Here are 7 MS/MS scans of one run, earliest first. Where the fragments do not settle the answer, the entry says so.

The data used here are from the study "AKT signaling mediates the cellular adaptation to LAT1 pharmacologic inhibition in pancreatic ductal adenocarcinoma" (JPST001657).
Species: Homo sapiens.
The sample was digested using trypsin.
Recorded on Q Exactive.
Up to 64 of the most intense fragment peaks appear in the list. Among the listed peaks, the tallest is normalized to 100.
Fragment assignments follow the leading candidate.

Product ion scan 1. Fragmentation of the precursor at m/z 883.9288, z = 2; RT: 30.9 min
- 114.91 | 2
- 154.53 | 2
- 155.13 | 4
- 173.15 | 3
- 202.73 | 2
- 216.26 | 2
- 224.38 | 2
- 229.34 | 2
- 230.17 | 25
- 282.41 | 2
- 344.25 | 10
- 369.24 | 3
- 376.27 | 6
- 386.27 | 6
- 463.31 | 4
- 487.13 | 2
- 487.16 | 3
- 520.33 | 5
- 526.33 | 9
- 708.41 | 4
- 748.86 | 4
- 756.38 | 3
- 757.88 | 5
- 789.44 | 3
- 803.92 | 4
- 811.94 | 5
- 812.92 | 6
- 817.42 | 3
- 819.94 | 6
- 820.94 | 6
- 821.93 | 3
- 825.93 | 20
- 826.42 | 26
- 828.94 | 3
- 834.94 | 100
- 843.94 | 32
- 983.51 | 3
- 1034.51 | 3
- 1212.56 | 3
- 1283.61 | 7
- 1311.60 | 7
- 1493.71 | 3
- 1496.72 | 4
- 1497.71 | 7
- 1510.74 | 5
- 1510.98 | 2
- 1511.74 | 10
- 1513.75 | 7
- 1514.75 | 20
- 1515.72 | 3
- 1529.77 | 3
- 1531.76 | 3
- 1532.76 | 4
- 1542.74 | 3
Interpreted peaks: 376.27 -> y1, 463.31 -> y2, 520.33 -> y3, 708.41 -> y5, 983.51 -> y8, 386.27 -> b1, 1212.56 -> y10-H3PO4, 1283.61 -> y11-H3PO4, 526.33 -> b3-H3PO4, 834.94 -> parent-H3PO4++, 230.17 -> whole tag
Match: (tmt)-RAS(ph)C(cam)TSSTSGSK(tmt)
Posterior probability: 0.85
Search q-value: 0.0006
Observed mass: 1765.843 Da
Residues whose order the peaks leave open: A2-C4, T5-S7, T8-S9

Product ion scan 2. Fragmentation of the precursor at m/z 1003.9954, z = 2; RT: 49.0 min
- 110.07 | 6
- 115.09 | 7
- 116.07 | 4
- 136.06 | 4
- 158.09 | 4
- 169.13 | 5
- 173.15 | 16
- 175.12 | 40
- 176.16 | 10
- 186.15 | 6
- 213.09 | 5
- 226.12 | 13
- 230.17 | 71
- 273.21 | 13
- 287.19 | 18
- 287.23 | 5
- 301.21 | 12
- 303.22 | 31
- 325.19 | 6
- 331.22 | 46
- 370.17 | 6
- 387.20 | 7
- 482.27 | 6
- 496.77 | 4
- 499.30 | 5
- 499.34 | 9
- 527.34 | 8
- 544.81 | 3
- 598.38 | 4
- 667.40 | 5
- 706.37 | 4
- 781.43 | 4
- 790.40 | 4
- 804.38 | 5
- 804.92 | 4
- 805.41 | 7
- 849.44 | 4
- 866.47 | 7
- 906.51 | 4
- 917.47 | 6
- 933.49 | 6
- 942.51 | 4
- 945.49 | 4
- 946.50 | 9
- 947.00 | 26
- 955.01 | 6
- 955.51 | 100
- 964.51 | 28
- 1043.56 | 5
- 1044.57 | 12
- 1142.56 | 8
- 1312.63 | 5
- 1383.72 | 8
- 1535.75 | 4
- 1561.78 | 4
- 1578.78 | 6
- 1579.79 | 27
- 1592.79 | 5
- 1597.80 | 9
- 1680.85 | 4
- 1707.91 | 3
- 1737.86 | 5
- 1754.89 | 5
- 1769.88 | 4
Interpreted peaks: 175.12 -> y1, 387.20 -> y3, 804.38 -> y8, 917.47 -> y9, 331.22 -> b1, 527.34 -> b3, 598.38 -> b4, 158.09 -> y1-NH3, 370.17 -> y3-NH3, 1578.78 -> y16-H3PO4, 667.40 -> b5-H3PO4, 496.77 -> b8-H3PO4++, 303.22 -> a1, 499.34 -> a3, 110.07 -> H immonium, 230.17 -> whole tag
Match: (tmt)-TPVAS(ph)THSISSAATPDR
Posterior probability: 0.70
Other candidates: (tmt)-TPVASTHS(ph)ISSAATPDR, 0.15; (tmt)-TPVAST(ph)HSISSAATPDR, 0.10
The doubt is over which residue is modified.
Observed mass: 2005.976 Da

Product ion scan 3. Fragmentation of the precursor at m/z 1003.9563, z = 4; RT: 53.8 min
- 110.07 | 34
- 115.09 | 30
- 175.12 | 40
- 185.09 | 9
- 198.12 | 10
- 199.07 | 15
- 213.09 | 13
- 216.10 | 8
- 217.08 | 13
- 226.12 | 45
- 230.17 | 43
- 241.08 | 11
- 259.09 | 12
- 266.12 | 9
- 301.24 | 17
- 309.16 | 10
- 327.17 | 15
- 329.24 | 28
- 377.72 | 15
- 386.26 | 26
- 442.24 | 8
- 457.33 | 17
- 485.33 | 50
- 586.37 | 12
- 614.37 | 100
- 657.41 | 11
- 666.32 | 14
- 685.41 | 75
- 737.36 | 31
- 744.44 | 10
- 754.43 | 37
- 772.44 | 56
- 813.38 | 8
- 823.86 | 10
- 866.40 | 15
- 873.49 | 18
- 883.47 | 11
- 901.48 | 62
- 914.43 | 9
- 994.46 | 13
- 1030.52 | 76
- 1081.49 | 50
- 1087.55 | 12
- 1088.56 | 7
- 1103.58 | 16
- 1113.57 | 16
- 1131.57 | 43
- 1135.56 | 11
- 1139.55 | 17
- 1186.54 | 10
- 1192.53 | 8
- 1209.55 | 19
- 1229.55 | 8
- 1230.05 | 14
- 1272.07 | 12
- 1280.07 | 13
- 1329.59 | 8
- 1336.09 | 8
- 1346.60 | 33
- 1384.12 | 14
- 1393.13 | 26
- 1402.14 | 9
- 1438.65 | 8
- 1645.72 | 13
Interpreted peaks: 175.12 -> y1, 226.12 -> y3++, 666.32 -> y5, 737.36 -> y6, 866.40 -> y7, 994.46 -> y8, 1081.49 -> y9, 1209.55 -> y10, 1346.60 -> y11, 1645.72 -> y14, 329.24 -> b1, 386.26 -> b2, 485.33 -> b3, 614.37 -> b4, 685.41 -> b5, 772.44 -> b6, 901.48 -> b7, 1030.52 -> b8, 1131.57 -> b9, 1192.53 -> y10-NH3, 1329.59 -> y11-NH3, 1229.55 -> y23-H3PO4++, 1280.07 -> y24-H3PO4++, 754.43 -> b6-H2O, 883.47 -> b7-H2O, 1113.57 -> b9-H2O, 1135.56 -> b21-H3PO4++, 301.24 -> a1, 457.33 -> a3, 586.37 -> a4, 657.41 -> a5, 744.44 -> a6, 873.49 -> a7, 1103.58 -> a9, 185.09 -> internal PS, 199.07 -> internal SE-H2O, 216.10 -> internal QS, 217.08 -> internal SE, 241.08 -> internal EE-H2O, 259.09 -> internal EE, 266.12 -> internal HQ, 309.16 -> internal TPQ-H2O, 327.17 -> internal TPQ, 110.07 -> H immonium, 230.17 -> whole tag, 1230.05 -> y23-H3PO4++ isotope
Match: (tmt)-VGVEASEETPQTSSSSARPGT(ph)PSDHQSQEASQFER
Posterior probability: 0.30
Other candidates: (tmt)-VGVEASEETPQTS(ph)SSSARPGTPSDHQSQEASQFER, 0.15; (tmt)-VGVEASEETPQTSS(ph)SSARPGTPSDHQSQEASQFER, 0.15; (tmt)-VGVEASEETPQTSSS(ph)SARPGTPSDHQSQEASQFER, 0.15
The doubt is over which residue is modified.
Observed mass: 4011.796 Da

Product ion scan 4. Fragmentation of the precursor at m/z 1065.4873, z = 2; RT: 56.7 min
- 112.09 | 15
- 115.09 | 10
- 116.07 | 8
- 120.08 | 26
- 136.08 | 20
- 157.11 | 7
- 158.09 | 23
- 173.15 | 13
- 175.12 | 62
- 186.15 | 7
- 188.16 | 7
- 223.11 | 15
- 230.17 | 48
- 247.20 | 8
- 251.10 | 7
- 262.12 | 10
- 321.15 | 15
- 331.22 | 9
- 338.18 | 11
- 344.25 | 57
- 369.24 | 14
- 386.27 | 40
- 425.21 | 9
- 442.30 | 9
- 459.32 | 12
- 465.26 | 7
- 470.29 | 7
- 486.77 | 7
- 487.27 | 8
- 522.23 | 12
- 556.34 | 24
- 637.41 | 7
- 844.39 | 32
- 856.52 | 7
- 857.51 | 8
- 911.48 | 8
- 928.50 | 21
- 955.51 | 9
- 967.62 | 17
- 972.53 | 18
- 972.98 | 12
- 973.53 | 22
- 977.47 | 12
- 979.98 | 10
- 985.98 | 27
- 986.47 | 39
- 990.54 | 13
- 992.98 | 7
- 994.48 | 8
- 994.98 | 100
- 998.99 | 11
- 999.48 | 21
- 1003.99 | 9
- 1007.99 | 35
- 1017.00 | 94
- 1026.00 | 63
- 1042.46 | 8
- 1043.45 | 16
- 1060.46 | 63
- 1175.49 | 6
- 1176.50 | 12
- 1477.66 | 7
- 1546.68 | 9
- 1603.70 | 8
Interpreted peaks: 175.12 -> y1, 338.18 -> y2, 425.21 -> y3, 844.39 -> y7, 1060.46 -> y9, 1175.49 -> y10, 386.27 -> b1, 157.11 -> y1-H2O, 158.09 -> y1-NH3, 321.15 -> y2-NH3, 522.23 -> y4-NH3, 1042.46 -> y9-H2O, 470.29 -> b2-NH3, 556.34 -> b3-H3PO4, 972.53 -> b7-H3PO4, 459.32 -> a2, 112.09 -> R-NH3 immonium, 120.08 -> F immonium, 136.08 -> Y immonium, 230.17 -> whole tag
Match: (tmt)-RTS(ph)STLDSEGTFNSYR
Posterior probability: 0.55
Other candidates: (tmt)-RTSS(ph)TLDSEGTFNSYR, 0.20; (tmt)-RTSST(ph)LDSEGTFNSYR, 0.15
The doubt is over which residue is modified.
Observed mass: 2128.960 Da

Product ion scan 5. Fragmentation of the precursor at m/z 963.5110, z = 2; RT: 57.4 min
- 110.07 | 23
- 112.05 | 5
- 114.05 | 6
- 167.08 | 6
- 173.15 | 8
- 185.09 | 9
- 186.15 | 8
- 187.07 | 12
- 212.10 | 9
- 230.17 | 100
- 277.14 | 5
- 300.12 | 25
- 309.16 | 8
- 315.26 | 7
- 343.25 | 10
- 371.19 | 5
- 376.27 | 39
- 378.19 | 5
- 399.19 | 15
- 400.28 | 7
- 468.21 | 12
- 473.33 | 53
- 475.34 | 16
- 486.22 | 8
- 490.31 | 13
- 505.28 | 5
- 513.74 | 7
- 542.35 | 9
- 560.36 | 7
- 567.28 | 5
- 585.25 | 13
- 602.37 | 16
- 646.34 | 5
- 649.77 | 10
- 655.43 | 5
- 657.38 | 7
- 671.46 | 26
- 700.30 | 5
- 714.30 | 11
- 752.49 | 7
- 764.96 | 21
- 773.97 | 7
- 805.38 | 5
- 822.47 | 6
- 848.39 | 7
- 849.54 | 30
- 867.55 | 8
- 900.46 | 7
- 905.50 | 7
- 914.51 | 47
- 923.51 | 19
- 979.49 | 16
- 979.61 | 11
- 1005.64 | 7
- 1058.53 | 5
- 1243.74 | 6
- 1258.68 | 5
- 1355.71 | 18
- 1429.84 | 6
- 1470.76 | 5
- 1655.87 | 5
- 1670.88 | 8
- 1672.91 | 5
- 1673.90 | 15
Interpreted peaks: 376.27 -> y1, 473.33 -> y2, 114.05 -> b1, 185.09 -> b2, 300.12 -> b3, 399.19 -> b4, 486.22 -> b5, 979.49 -> b9, 542.35 -> y3-H3PO4, 655.43 -> y4-H3PO4, 752.49 -> y5-H3PO4, 849.54 -> y6-H3PO4, 1005.64 -> y7-H3PO4, 1243.74 -> y9-H3PO4, 1429.84 -> y11-H3PO4, 764.96 -> y12-H3PO4++, 822.47 -> y13-H3PO4++, 167.08 -> b2-H2O, 468.21 -> b5-H2O, 567.28 -> b6-H2O, 805.38 -> b8-H2O, 1058.53 -> b10-H2O, 1355.71 -> b13-H3PO4, 371.19 -> a4, 914.51 -> parent-H3PO4++, 187.07 -> internal AD, 110.07 -> H immonium, 230.17 -> whole tag
Match: (ac)-AADVSVTHRPPLS(ph)PK(tmt)
Posterior probability: 0.99
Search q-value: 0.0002
Observed mass: 1925.007 Da
Residues whose order the peaks leave open: V6-R9, P10-S13

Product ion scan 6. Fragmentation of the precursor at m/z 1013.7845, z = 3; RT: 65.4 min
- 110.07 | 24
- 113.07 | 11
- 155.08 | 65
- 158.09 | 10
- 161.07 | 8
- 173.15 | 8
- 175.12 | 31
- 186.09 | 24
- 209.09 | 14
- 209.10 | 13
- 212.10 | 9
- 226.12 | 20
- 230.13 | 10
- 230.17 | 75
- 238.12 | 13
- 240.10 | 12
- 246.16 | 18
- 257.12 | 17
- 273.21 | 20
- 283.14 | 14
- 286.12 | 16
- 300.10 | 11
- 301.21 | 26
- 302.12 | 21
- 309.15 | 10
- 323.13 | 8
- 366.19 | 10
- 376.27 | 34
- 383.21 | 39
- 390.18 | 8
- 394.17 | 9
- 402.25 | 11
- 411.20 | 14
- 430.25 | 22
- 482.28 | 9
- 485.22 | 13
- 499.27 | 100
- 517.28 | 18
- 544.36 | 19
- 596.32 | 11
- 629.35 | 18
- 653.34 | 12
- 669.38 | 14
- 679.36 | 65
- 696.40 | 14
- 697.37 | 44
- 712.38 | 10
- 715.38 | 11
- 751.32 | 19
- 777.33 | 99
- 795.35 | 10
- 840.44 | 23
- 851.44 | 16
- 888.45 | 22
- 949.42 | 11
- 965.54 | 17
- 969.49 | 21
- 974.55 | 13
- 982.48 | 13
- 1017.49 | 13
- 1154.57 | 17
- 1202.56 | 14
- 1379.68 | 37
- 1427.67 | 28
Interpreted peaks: 175.12 -> y1, 246.16 -> y2, 383.21 -> y3, 482.28 -> y4, 629.35 -> y5, 888.45 -> y8, 1017.49 -> y9, 1202.56 -> y11, 1427.67 -> y14, 301.21 -> b1, 430.25 -> b2, 517.28 -> b3, 795.35 -> b5, 949.42 -> b7, 158.09 -> y1-NH3, 366.19 -> y3-NH3, 499.27 -> b3-H2O, 596.32 -> b4-H2O, 697.37 -> b5-H3PO4, 777.33 -> b5-H2O, 851.44 -> b7-H3PO4, 982.48 -> b8-H3PO4, 273.21 -> a1, 402.25 -> a2, 155.08 -> internal PG, 186.09 -> internal QG, 209.10 -> internal HA, 226.12 -> internal PGA, 257.12 -> internal AQG, 283.14 -> internal PGAG, 286.12 -> internal PGM, 411.20 -> internal PGAGQ, 485.22 -> internal PGMAQ, 110.07 -> H immonium, 230.17 -> whole tag
Match: (tmt)-AESPT(ph)PGMAQGM(ox)EPGAGQEGAMFVHAR
Posterior probability: 0.80
Other candidates: (tmt)-AES(ph)PTPGM(ox)AQGMEPGAGQEGAMFVHAR, 0.15
The doubt is over which residue is modified.
Observed mass: 3038.332 Da

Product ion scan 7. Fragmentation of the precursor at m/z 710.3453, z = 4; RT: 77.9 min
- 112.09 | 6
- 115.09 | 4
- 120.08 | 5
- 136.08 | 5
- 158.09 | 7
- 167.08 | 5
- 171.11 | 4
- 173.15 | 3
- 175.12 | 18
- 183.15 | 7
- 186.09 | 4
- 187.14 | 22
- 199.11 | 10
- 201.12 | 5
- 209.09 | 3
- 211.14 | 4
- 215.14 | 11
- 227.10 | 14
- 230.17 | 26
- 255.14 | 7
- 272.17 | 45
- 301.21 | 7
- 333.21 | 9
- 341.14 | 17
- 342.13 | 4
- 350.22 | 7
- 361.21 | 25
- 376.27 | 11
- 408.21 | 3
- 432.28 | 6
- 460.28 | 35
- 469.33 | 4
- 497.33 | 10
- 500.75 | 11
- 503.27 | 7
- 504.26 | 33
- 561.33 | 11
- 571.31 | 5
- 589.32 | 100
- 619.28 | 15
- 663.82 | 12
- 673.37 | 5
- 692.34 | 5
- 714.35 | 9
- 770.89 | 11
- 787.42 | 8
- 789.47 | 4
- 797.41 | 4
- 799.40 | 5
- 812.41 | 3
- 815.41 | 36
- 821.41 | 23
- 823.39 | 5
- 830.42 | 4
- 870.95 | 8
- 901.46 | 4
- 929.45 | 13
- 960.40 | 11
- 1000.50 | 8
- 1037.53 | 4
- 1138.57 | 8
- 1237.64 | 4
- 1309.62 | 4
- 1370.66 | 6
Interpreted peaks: 175.12 -> y1, 272.17 -> y2, 361.21 -> b1, 460.28 -> b2, 589.32 -> b3, 815.41 -> b5, 929.45 -> b6, 1000.50 -> b7, 158.09 -> y1-NH3, 255.14 -> y2-NH3, 504.26 -> y4-H3PO4, 619.28 -> y5-H3PO4, 960.40 -> y8-H3PO4, 663.82 -> y11-H3PO4++, 714.35 -> y12-H3PO4++, 770.89 -> y13-H3PO4++, 821.41 -> y14-H3PO4++, 870.95 -> y15-H3PO4++, 571.31 -> b3-H2O, 797.41 -> b5-H2O, 333.21 -> a1, 432.28 -> a2, 561.33 -> a3, 787.42 -> a5, 901.46 -> a6, 171.11 -> internal AV, 183.15 -> internal PL-CO, 186.09 -> internal NA, 187.14 -> internal TI-CO, 199.11 -> internal TP, 201.12 -> internal VT, 209.09 -> internal EP-H2O, 211.14 -> internal PL, 215.14 -> internal TI, 227.10 -> internal EP, 341.14 -> internal PEN, 342.13 -> internal PED, 112.09 -> R-NH3 immonium, 136.08 -> Y immonium, 230.17 -> whole tag
Match: (tmt)-MVEPENAVTITPLRPEDDYS(ph)PR
Posterior probability: 0.99
Observed mass: 2837.352 Da
Residues whose order the peaks leave open: P4-E5, V8-S20